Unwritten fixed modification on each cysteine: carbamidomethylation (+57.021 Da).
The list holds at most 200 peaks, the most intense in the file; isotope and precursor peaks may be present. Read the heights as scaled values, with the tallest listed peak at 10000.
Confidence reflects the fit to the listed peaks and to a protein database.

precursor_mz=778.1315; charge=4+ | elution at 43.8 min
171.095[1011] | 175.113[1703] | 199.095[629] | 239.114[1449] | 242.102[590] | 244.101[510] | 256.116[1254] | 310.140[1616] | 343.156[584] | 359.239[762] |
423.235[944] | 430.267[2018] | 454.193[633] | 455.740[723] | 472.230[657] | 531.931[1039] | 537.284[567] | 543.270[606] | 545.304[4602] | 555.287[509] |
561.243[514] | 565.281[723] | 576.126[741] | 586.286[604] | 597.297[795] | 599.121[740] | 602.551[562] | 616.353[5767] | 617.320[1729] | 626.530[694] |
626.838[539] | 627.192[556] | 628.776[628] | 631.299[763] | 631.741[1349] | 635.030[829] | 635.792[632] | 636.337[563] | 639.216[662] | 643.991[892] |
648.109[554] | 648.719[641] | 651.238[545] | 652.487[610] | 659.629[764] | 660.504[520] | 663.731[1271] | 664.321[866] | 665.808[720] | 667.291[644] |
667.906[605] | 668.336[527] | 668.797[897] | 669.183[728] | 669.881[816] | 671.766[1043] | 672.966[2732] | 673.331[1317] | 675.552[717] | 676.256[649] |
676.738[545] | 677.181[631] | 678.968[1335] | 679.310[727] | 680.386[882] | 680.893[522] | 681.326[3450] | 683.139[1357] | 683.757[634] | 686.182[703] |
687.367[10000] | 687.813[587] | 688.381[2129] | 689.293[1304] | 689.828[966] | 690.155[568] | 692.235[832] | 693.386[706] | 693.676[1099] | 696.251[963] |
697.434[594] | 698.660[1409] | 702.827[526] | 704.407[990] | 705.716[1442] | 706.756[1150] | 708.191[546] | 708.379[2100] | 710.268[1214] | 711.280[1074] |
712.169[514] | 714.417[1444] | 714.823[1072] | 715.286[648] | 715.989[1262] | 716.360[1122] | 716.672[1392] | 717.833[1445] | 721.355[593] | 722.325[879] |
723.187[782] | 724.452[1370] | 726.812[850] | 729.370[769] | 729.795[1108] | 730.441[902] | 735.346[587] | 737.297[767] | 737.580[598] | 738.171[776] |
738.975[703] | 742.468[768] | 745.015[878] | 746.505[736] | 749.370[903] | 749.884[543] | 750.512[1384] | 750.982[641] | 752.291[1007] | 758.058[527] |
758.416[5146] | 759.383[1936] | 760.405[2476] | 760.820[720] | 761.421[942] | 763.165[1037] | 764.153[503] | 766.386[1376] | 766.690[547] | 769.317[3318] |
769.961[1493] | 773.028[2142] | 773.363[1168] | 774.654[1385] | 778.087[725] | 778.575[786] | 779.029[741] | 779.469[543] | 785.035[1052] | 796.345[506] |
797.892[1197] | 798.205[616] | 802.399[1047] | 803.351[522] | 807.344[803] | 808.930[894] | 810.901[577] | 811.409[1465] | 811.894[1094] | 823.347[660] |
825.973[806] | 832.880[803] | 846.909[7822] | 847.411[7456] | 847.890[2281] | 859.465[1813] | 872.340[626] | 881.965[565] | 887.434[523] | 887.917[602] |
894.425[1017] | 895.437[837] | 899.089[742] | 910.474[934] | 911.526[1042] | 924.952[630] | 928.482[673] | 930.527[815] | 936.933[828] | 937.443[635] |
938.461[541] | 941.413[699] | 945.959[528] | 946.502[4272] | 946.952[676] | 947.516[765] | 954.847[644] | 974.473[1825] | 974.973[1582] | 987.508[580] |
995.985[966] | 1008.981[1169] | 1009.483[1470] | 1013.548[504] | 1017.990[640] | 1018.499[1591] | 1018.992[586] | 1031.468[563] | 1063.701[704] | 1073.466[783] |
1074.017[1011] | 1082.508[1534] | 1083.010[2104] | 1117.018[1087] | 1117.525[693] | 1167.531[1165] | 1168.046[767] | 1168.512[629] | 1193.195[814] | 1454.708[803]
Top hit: THAIWKDTVGHDPYAPTGSESTAAADAALR
How sure: fairly confident, 90%
Next best: none found
PTMs: none
Molecular formula: C135H205N39O46
Calculated mass: 3108.4901 Da
Bonds covered: 14 of 29
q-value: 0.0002
Organism: Toxoplasma gondii
Fragment matches: 239.114: b2; 359.239: y3; 423.235: b4; 545.304: y5; 555.287: b10(2+); 597.297: b16(3+); 681.326: b12(2+); 721.355: b13-17(2+); 758.416: y8; 846.909: b15(2+); 847.411: b15(2+) M+1; 859.465: y9; 928.482: y10-18; 945.959: b17(2+); 946.502: y10; 974.473: b18(2+); 974.973: b18(2+) M+1; 1008.981: b19-18(2+); 1009.483: b19-18(2+) M+1; 1017.990: b19(2+); 1082.508: b20(2+); 1083.010: b20(2+) M+1; 1117.018: b21-18(2+); 1117.525: b21-18(2+) M+1

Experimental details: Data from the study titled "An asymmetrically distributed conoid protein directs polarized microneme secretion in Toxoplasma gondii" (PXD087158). This one is from Toxoplasma gondii ME49. The digestion used trypsin.